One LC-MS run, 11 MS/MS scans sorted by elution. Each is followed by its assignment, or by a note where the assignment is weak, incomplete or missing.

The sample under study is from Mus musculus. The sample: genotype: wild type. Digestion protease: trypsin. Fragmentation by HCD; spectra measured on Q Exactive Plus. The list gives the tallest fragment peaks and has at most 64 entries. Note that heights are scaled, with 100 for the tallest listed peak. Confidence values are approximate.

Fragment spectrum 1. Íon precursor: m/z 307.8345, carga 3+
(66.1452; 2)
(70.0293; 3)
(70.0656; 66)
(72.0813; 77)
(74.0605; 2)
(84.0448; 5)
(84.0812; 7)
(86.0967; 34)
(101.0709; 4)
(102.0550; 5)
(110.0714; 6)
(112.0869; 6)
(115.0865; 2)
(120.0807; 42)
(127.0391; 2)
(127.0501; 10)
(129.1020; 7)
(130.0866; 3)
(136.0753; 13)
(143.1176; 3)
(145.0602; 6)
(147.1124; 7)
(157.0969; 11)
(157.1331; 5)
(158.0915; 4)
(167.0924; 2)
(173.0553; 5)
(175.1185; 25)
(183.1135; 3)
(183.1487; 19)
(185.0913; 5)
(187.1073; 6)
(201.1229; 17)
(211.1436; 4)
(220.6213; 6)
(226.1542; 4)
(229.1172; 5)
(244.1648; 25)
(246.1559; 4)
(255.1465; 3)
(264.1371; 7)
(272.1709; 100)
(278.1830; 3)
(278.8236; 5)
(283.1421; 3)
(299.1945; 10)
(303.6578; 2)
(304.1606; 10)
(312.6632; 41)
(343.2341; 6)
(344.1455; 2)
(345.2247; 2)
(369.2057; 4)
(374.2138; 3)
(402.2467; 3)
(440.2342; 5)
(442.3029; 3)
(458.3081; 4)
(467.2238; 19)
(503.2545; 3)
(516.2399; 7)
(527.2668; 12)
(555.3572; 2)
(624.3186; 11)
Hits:
#1 SPLPSH(cam)AR | 90%
Precursor error: -1.2 ppm
Fragment matches:
175.1185,y1 +R
246.1559,y2 +A
440.2342,y3 +H(cam)
220.6213,y3^2
527.2668,y4 +S
264.1371,y4^2
624.3186,y5 +P
312.6632,y5^2
369.2057,y6^2 +L
278.8236,y7^3 +P
185.0913,b2 +SP
158.0915,y1-17
303.6578,y5-18^2
157.0969,a2
70.0656,P immonium
86.0967,L/I immonium
110.0714,H immonium
112.0869,R-17 immonium

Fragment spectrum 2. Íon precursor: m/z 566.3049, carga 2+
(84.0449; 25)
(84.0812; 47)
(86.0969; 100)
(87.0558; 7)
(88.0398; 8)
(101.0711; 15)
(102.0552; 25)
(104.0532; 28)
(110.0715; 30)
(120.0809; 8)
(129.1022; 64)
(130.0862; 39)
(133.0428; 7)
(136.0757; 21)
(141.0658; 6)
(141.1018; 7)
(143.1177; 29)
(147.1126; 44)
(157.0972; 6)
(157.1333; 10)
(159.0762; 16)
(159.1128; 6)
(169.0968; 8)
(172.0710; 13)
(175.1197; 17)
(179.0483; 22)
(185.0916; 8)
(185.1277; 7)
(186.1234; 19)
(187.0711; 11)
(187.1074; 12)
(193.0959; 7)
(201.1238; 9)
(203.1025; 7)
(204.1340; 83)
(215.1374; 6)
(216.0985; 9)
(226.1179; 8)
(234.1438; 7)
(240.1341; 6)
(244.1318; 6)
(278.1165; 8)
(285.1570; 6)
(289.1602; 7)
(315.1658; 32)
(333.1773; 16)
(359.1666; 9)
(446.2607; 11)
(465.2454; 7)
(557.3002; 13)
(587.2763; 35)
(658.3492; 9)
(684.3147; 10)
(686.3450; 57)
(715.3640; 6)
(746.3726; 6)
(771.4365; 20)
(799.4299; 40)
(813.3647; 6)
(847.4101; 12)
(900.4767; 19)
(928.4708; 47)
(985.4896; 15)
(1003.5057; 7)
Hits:
#1 SRDVEVLEGK | 99%
Precursor error: +1.8 ppm
Fragment matches:
147.1126,y1 +K
204.1340,y2 +G
333.1773,y3 +E
446.2607,y4 +L
359.1666,b3 +SRD
587.2763,b5 +VE
686.3450,b6 +V
799.4299,b7 +L
928.4708,b8 +E
985.4896,b9 +G
129.1022,y1-18
130.0862,y1-17
186.1234,y2-18
187.1074,y2-17
315.1658,y3-18
658.3492,a6
771.4365,a7
900.4767,a8
557.3002,prec-18^2
159.0762,internal EG-28
187.0711,internal EG
84.0449,E-18 immonium
84.0812,K-17 immonium
86.0969,L/I immonium
88.0398,D immonium
102.0552,E immonium

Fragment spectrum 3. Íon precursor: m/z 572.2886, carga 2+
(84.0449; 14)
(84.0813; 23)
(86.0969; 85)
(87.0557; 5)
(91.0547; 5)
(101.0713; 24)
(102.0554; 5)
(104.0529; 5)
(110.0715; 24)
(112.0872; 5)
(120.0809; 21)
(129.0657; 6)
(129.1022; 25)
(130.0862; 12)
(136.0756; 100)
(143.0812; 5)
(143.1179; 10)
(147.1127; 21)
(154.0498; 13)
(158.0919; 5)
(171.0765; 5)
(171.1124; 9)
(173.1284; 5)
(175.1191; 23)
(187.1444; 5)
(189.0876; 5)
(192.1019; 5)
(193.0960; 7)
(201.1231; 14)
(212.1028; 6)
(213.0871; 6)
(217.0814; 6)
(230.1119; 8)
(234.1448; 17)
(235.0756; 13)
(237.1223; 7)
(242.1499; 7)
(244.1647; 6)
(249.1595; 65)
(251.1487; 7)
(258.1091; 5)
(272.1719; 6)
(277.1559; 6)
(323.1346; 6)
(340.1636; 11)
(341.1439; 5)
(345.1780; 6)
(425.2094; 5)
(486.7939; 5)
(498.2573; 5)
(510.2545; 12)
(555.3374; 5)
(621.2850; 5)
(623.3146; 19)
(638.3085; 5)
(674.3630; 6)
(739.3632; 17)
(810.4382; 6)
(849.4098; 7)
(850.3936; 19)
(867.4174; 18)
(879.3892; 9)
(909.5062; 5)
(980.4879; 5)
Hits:
#1 YIQTQFESK | 99%
Precursor error: +1.6 ppm
Fragment matches:
147.1127,y1 +K
234.1448,y2 +S
510.2545,y4 +FE
638.3085,y5 +Q
739.3632,y6 +T
867.4174,y7 +Q
980.4879,y8 +I
277.1559,b2 +YI
129.1022,y1-18
130.0862,y1-17
345.1780,y3-18
621.2850,y5-17
849.4098,y7-18
850.3936,y7-17
425.2094,y7-18^2
249.1595,a2
189.0876,internal ES-28
212.1028,internal QT-18
217.0814,internal ES
230.1119,internal QT
242.1499,internal IQ
84.0449,E-18 immonium
84.0813,K-17 immonium
86.0969,L/I immonium
101.0713,Q immonium
102.0554,E immonium
120.0809,F immonium
136.0756,Y immonium

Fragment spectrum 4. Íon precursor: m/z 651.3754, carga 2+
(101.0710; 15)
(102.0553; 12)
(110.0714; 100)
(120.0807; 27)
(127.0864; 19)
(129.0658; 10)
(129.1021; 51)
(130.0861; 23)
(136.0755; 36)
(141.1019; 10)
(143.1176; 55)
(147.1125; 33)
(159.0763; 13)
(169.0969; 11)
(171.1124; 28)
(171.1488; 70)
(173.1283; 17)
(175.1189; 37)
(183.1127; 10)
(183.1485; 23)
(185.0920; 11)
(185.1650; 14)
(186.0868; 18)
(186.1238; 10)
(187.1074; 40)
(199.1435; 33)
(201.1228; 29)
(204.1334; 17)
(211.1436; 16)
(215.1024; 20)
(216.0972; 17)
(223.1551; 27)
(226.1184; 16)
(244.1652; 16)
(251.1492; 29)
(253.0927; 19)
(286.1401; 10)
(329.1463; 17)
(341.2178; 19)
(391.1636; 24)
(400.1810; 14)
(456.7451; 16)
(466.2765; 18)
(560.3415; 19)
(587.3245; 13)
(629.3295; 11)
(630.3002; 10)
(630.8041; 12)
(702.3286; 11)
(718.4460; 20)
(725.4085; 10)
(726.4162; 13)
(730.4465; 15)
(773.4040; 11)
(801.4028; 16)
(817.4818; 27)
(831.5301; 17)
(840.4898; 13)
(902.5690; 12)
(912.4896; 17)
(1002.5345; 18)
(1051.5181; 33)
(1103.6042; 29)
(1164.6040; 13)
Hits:
#1 VVTGGASGLGLATAK | 85%
#2 other | 15%
Precursor error: +0.9 ppm
Fragment matches:
147.1125,y1 +K
560.3415,y6
730.4465,y8 +GL
817.4818,y9 +S
1103.6042,y13
199.1435,b2 +VV
629.3295,b8
129.1021,y1-18
130.0861,y1-17
201.1228,y2-17
171.1488,a2
186.0868,internal GGA
216.0972,internal TGG
341.2178,internal GLGL

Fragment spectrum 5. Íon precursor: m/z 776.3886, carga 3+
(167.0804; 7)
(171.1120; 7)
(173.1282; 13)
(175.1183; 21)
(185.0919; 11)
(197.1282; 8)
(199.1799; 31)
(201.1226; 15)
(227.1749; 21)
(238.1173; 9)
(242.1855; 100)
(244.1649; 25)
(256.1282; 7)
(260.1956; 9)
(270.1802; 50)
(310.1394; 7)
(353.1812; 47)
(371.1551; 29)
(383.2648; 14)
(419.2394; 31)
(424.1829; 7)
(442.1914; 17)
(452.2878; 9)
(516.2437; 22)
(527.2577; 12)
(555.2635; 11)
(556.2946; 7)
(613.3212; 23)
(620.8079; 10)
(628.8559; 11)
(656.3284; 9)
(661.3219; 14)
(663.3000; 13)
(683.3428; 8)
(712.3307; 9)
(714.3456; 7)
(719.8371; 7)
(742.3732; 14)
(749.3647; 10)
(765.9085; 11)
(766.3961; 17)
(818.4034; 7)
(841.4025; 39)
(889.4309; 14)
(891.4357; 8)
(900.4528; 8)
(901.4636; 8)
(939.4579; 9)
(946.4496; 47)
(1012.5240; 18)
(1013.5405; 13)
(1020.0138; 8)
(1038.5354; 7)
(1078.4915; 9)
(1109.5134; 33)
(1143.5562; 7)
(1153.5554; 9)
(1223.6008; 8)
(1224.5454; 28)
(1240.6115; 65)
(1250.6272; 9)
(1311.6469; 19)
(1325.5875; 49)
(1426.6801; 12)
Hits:
#1 LLGGWTQ(deam)AWM(ox)SVRMASSGLTR picked at isotope +2 | 25%
#2 LLGGWTQAWMSVRM(ox)ASSGLTR picked at isotope +3 | 15%
#3 LLGGWTQAWM(ox)SVRMASSGLTR picked at isotope +3 | 10%
#4 other | 50%
Fragment matches for the first candidate:
175.1183,y1 +R
1311.6469,y12
656.3284,y12^2
749.3647,y13^2 +W
227.1749,b2 +LL
199.1799,a2

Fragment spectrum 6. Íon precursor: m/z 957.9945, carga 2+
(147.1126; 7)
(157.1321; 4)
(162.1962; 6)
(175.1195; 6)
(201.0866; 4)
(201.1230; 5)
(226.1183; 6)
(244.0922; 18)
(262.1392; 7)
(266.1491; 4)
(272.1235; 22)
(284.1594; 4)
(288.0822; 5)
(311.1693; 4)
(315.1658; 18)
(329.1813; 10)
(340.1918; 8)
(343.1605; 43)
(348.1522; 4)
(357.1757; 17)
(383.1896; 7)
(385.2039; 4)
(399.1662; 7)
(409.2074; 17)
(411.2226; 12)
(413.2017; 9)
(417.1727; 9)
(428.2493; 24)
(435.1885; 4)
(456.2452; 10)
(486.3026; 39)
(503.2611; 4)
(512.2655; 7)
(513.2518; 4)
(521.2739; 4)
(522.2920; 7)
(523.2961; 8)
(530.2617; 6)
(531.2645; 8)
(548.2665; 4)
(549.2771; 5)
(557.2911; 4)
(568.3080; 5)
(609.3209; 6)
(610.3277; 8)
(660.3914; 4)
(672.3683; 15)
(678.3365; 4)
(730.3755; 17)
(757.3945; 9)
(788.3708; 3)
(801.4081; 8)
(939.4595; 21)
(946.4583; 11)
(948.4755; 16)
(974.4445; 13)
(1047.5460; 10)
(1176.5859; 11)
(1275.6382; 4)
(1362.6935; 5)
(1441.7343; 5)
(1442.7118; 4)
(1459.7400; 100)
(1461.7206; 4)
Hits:
#1 VGDAIPSVEVFEGEPGK(cam)K | 70%
#2 other | 30%
Fragment matches:
147.1126,y1 +K
486.3026,y4 +PGK(cam)
672.3683,y6 +GE
801.4081,y7 +E
948.4755,y8 +F
1047.5460,y9 +V
1176.5859,y10 +E
1362.6935,y12 +SV
1459.7400,y13 +P
730.3755,y13^2
272.1235,b3 +VGD
343.1605,b4 +A
456.2452,b5 +I
1441.7343,y13-18
1442.7118,y13-17
315.1658,a4
428.2493,a5
244.0922,internal GDA
266.1491,internal PSV-18
284.1594,internal PSV
357.1757,internal GDAI
413.2017,internal PSVE

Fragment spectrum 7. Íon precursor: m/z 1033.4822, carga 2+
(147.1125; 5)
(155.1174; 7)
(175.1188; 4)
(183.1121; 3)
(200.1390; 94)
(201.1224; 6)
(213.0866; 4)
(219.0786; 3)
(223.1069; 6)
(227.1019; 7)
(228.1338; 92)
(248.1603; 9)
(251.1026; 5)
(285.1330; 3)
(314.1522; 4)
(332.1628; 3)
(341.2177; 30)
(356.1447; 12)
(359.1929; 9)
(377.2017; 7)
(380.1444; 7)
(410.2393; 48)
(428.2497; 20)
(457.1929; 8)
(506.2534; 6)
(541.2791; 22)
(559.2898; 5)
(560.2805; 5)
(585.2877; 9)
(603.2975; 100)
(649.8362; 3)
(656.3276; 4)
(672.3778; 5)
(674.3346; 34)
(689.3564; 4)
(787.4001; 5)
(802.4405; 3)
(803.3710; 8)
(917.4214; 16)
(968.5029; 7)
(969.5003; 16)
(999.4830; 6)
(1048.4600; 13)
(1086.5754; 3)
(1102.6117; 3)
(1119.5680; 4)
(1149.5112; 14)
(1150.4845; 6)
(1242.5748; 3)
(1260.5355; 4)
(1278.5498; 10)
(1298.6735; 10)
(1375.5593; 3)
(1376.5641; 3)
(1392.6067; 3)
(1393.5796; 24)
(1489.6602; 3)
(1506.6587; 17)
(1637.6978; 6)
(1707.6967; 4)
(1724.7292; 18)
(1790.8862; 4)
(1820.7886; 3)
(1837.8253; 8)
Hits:
#1 (carb)-AVISM(ox)LNETMNEAPEETK | 80%
#2 other | 20%
Fragment matches:
147.1125,y1 +K
248.1603,y2 +T
377.2017,y3 +E
603.2975,y5 +PE
674.3346,y6 +A
803.3710,y7 +E
1048.4600,y9 +MN
1278.5498,y11 +ET
1392.6067,b12
359.1929,y3-18
585.2877,y5-18
656.3276,y6-18
1260.5355,y11-18
356.1447,internal PEE
457.1929,internal PEET

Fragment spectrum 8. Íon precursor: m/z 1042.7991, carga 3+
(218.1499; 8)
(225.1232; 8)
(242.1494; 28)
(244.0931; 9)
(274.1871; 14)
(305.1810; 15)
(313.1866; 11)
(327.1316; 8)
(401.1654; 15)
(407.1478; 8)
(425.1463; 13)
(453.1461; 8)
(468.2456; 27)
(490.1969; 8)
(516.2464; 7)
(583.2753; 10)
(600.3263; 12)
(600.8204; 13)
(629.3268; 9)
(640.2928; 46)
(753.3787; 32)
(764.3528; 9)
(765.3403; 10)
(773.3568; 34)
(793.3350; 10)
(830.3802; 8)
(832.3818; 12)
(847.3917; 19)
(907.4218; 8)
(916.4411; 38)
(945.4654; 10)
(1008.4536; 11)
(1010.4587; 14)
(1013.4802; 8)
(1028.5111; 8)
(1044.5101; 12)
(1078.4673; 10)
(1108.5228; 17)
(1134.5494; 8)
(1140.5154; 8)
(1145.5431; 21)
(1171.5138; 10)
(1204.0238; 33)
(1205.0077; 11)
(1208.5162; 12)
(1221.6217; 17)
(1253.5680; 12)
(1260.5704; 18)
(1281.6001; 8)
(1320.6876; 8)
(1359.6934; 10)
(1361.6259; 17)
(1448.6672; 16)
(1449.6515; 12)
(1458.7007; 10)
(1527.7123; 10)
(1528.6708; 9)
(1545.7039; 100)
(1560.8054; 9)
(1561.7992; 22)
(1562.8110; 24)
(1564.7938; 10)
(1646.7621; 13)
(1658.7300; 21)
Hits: no peptide assigned

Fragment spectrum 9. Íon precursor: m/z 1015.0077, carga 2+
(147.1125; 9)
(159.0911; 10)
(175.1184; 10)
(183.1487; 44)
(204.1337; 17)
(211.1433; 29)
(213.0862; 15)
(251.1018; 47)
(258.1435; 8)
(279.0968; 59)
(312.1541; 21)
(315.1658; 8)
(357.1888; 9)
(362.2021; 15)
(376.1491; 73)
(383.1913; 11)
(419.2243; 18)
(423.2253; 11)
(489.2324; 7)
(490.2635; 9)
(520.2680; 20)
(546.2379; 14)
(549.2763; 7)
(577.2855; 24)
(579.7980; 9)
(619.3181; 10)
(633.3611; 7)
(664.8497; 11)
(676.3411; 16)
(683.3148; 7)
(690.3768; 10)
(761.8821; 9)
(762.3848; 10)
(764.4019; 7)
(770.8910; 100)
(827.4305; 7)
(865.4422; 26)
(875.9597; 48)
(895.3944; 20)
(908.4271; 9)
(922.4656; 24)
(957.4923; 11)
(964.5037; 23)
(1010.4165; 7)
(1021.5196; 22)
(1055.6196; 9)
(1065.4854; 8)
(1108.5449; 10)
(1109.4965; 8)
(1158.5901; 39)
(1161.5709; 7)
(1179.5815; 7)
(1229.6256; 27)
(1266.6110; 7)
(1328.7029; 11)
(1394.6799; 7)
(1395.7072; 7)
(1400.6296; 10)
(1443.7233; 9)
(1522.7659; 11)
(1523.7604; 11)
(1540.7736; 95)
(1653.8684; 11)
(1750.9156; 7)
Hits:
#1 DYPLPDVAH(cam)VTMLSASQK | 70%
#2 other | 30%
Fragment matches:
147.1125,y1 +K
362.2021,y3 +SQ
520.2680,y5 +SA
633.3611,y6 +L
764.4019,y7 +M
865.4422,y8 +T
964.5037,y9 +V
1158.5901,y10 +H(cam)
579.7980,y10^2
1229.6256,y11 +A
1328.7029,y12 +V
664.8497,y12^2
1443.7233,y13 +D
1540.7736,y14 +P
770.8910,y14^2
1653.8684,y15 +L
827.4305,y15^2
1750.9156,y16 +P
875.9597,y16^2
957.4923,y17^2 +Y
279.0968,b2 +DY
376.1491,b3 +P
489.2324,b4 +L
258.1435,y2-17
1522.7659,y14-18
1523.7604,y14-17
761.8821,y14-18^2
762.3848,y14-17^2
251.1018,a2
183.1487,internal PL-28
211.1433,internal PL
213.0862,internal PD
312.1541,internal PDV
383.1913,internal PDVA
423.2253,internal PLPD
676.3411,internal PDVAH(cam)V

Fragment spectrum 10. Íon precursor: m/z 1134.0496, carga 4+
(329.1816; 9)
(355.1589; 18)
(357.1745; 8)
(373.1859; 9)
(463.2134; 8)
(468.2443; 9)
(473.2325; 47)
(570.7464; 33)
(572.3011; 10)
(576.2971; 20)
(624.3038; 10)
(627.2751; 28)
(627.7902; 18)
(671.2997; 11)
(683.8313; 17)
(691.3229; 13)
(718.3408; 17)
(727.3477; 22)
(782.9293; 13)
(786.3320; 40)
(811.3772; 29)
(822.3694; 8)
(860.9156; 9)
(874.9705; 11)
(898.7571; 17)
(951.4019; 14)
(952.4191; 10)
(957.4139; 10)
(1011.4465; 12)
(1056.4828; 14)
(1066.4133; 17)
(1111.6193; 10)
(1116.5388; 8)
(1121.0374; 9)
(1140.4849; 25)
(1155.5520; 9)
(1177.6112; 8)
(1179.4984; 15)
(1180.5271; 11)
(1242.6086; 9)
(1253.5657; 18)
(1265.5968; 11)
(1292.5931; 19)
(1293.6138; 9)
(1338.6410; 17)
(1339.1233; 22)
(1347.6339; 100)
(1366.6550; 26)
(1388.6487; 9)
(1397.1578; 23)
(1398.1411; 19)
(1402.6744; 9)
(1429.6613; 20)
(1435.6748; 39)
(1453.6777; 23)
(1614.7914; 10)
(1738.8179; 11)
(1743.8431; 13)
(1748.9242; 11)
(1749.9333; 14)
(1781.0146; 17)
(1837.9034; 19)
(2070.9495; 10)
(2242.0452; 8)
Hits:
#1 DNDGRLDPQELLSWVVPNNQGIAQEEALHLIDEMDLNSDK picked at isotope +2 | 90%
Fragment matches:
463.2134,y4
576.2971,y5 +L
691.3229,y6 +D
822.3694,y7 +M
951.4019,y8 +E
1179.4984,y10 +ID
1292.5931,y11 +L
1429.6613,y12 +H
2070.9495,y18
1121.0374,y20^2 +GI
1347.6339,y24^2
898.7571,y24^3
1397.1578,y25^2 +V
671.2997,b6
786.3320,b7 +D
1011.4465,b9 +PQ
1140.4849,b10 +E
570.7464,b10^2
1253.5657,b11 +L
1366.6550,b12 +L
683.8313,b12^2
1453.6777,b13 +S
727.3477,b13^2
1738.8179,b15 +WV
1837.9034,b16 +V
1338.6410,y24-18^2
1339.1233,y24-17^2
1388.6487,y25-17^2
1435.6748,b13-18
718.3408,b13-18^2
811.3772,b14-18^2
860.9156,b15-18^2
355.1589,internal PQE
373.1859,internal SWV
468.2443,internal PQEL
624.3038,internal PNNQGI

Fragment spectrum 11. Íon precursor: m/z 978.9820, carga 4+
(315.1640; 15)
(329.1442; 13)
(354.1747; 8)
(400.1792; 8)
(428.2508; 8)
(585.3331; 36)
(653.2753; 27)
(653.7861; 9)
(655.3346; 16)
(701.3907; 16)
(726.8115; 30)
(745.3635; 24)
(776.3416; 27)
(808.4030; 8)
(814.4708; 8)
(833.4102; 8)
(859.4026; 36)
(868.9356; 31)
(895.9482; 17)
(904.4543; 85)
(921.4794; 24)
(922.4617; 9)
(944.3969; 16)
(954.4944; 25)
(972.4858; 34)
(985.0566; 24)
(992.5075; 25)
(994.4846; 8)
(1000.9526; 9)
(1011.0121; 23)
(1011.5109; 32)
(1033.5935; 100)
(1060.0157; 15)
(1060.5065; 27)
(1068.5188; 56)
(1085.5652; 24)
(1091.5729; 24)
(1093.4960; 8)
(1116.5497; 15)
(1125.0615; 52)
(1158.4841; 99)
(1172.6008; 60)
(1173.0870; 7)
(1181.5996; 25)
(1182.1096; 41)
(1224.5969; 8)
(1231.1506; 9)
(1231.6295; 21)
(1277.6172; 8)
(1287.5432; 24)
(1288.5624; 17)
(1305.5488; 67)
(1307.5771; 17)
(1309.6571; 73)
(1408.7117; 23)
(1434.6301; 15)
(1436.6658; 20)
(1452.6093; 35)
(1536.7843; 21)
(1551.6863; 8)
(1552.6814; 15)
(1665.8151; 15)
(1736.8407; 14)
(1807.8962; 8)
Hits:
#1 TGVGINN(deam)GDDVDFFVLLDNVAAEQVHSLLNC(cam)PALER | 80%
#2 TGVGIN(deam)NGDDVDFFVLLDNVAAEQVHSLLNC(cam)PALER | 15%
Same sequence; the site is what is uncertain.
Fragment matches for the first candidate:
585.3331,y5
745.3635,y6 +C(cam)
859.4026,y7 +N
972.4858,y8 +L
1085.5652,y9 +L
1172.6008,y10 +S
1309.6571,y11 +H
655.3346,y11^2
1408.7117,y12 +V
1536.7843,y13 +Q
1665.8151,y14 +E
833.4102,y14^2
1736.8407,y15 +A
868.9356,y15^2
1807.8962,y16 +A
904.4543,y16^2
1011.0121,y18^2 +NV
1068.5188,y19^2 +D
1125.0615,y20^2 +L
1181.5996,y21^2 +L
1231.1506,y22^2 +V
315.1640,b4
428.2508,b5 +I
944.3969,b10
1158.4841,b12 +VD
1305.5488,b13 +F
1452.6093,b14 +F
1551.6863,b15 +V
895.9482,y16-17^2
1060.0157,y19-17^2
1116.5497,y20-17^2
1173.0870,y21-17^2
1287.5432,b13-18
329.1442,internal DNV
400.1792,internal GINN(deam)
1011.5109,y18^2 13C
1182.1096,y21^2 13C